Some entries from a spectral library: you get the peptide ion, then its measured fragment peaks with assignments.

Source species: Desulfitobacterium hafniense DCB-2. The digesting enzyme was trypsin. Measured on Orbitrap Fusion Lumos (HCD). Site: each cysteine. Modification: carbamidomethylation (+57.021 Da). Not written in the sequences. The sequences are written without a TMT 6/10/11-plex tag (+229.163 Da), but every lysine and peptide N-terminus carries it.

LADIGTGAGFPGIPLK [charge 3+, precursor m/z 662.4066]
1582.92[2], 1304.19[3], 1286.70[3] (b12), 1151.57[2], 1132.63[15] (b10), 1104.63[10] (a10), 985.56[54] (b9), 984.56[3], 928.54[15] (b8), 900.54[4] (a8)
857.50[21] (b7), 853.58[28] (y6), 839.49[3] (b7-H2O), 806.50[2], 800.48[7] (b6), 772.48[3] (a6), 756.53[6] (y5), 699.50[3] (y4), 699.43[15] (b5), 671.45[2]
642.41[14] (b4), 634.42[3], 586.42[100] (y3), 585.41[3], 549.33[11], 529.32[43] (b3), 521.33[4], 519.47[2], 489.36[19] (y2), 420.25[16]
418.05[2], 417.68[2], 414.29[4] (b2), 406.25[5], 402.26[7], 391.74[10], 382.73[3], 376.28[32] (y1), 350.22[3], 343.26[6] (b1)
329.24[2], 315.26[4] (a1), 302.15[3] (internal-GFP), 301.21[4], 293.71[10] (y3^2+), 288.98[2], 268.17[8] (internal-PGI), 253.37[2], 252.50[2], 240.17[8]
230.17[16] (whole tag), 183.15[4], 178.25[22], 177.10[2], 168.46[2], 156.61[2], 156.59[2], 155.08[33] (internal-PG), 153.25[1], 152.47[2]
147.62[1], 144.35[2], 143.73[1], 142.85[2], 142.73[2], 141.07[4], 136.45[2], 136.08[3], 133.79[1], 120.08[37] (imm F)
119.34[1], 118.67[1], 116.07[2], 115.51[1], 111.42[1], 110.37[1], 109.99[1], 109.51[1], 108.16[1], 106.11[2]
106.09[1], 105.04[1], 103.06[3], 101.91[1], 100.27[1], 100.24[1], 100.18[1]
Probability correct: 99%

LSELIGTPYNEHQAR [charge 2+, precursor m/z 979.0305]
1802.94[6], 1799.92[25], 1728.89[7], 1615.80[22], 1614.81[7] (y14), 1524.58[6], 1447.78[7], 1399.73[21], 1340.29[6], 1318.73[6]
1286.64[36], 1285.64[16] (y11), 1216.86[5], 1173.56[35] (y10 13C), 1172.55[27] (y10), 1156.54[8] (y10-NH3 13C), 1155.53[7] (y10-NH3), 1116.53[9], 1112.52[5], 1071.50[8]
1015.48[37] (y8 13C), 1014.48[30] (y8), 1013.40[6], 998.45[8], 997.45[6] (y8-NH3), 981.43[6], 944.58[26], 943.57[18] (b7), 916.58[10] (a7 13C), 915.58[9] (a7)
915.51[7], 864.88[6], 862.53[5], 856.80[5], 851.51[5], 842.53[21] (b6), 823.51[7], 792.93[7], 787.44[6], 785.50[18] (b5)
769.33[13] (internal-PYNEHQ), 766.49[5], 757.51[11] (a5), 737.34[7] (y6-NH3), 672.42[50] (b4), 644.42[19] (a4), 641.27[12] (internal-PYNEH), 640.32[11] (y5), 559.33[80] (b3), 541.32[7] (b3-H2O)
531.34[31] (a3), 511.28[38] (y4), 509.22[7] (internal-NEHQ), 504.21[9] (internal-PYNE), 494.25[8] (y4-NH3), 453.84[5], 441.18[5], 430.29[20] (b2), 405.05[5], 402.30[6] (a2)
380.66[4], 375.17[5] (internal-PYN), 374.22[5] (y3), 357.19[5] (y3-NH3), 346.27[5], 343.26[38] (b1), 315.26[31] (a1), 314.26[5], 271.08[5], 266.13[12] (internal-HQ)
261.19[5], 252.14[4], 250.88[4], 249.10[8], 246.16[11] (y2), 241.78[5], 235.25[4], 232.82[4], 230.18[7], 230.17[100] (whole tag)
226.58[4], 221.10[4], 216.38[5], 215.70[4], 196.75[6], 188.16[11], 186.15[4], 184.29[4], 178.26[32], 178.25[26]
176.16[8], 175.12[25] (y1), 173.15[6], 172.79[4], 158.09[5] (y1-NH3), 155.09[8], 153.32[5], 146.08[5], 116.07[9], 110.07[20] (imm H)
Probability correct: 99%

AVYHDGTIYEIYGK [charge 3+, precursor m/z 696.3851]
1114.64[3] (y7), 1086.59[2] (b8), 1068.58[1] (b8-H2O), 1058.59[2] (a8), 1001.56[21] (y6), 973.50[7] (b7), 965.54[1], 955.49[7] (b7-H2O), 945.51[4] (a7), 929.48[3]
872.45[5] (b6), 838.49[19] (y5), 820.48[5] (y5-H2O), 815.43[11] (b5), 805.97[2], 741.45[1], 709.45[26] (y4), 700.40[12] (b4), 690.35[4] (b10^2+ 13C), 689.85[3] (b10^2+)
672.41[5] (a4), 625.83[3], 625.33[2] (b9^2+), 611.33[3], 605.39[1], 596.37[70] (y3), 595.36[1], 570.36[2], 563.34[74] (b3), 562.34[2]
556.22[1], 543.80[7] (b8^2+), 535.35[9] (a3), 534.79[8] (b8-H2O^2+), 529.80[14], 521.79[2], 520.79[10], 511.79[2], 507.79[4], 487.26[32] (b7^2+)
478.25[100] (b7-H2O^2+), 477.75[2], 473.26[17], 469.24[7], 465.24[15], 464.25[13], 456.24[1], 455.25[3], 451.24[1], 446.25[1]
436.73[43] (b6^2+), 433.30[55] (y2), 416.16[2] (internal-YHD), 408.22[51] (b5^2+), 406.20[3] (internal-IYE), 400.28[34] (b2), 399.30[1], 399.28[1], 394.22[1], 393.16[4]
376.28[15] (y1), 374.21[1], 372.28[5] (a2), 372.23[7], 359.22[2], 350.71[22] (b4^2+), 336.71[7], 328.71[1], 327.11[1], 310.12[2] (internal-HDG)
301.21[13] (b1), 301.13[2] (internal-YH), 299.11[1], 293.12[10] (internal-YE), 277.16[3] (internal-IY), 274.11[3] (internal-DGT), 273.21[5] (a1), 273.14[1] (internal-YH-CO), 265.12[5] (internal-YE-CO), 256.10[3] (internal-DGT-H2O)
253.10[7] (internal-HD), 249.16[6] (internal-IY-CO), 230.17[30] (whole tag), 228.10[2], 226.16[1], 215.14[4] (internal-TI), 211.15[2], 197.13[1] (internal-TI-H2O), 188.16[2], 187.15[2] (internal-TI-CO)
183.15[2], 178.25[4], 176.16[1], 175.16[1], 169.13[1], 156.08[3], 136.08[19] (imm Y), 110.08[1], 110.07[43] (imm H)
Probability correct: 99%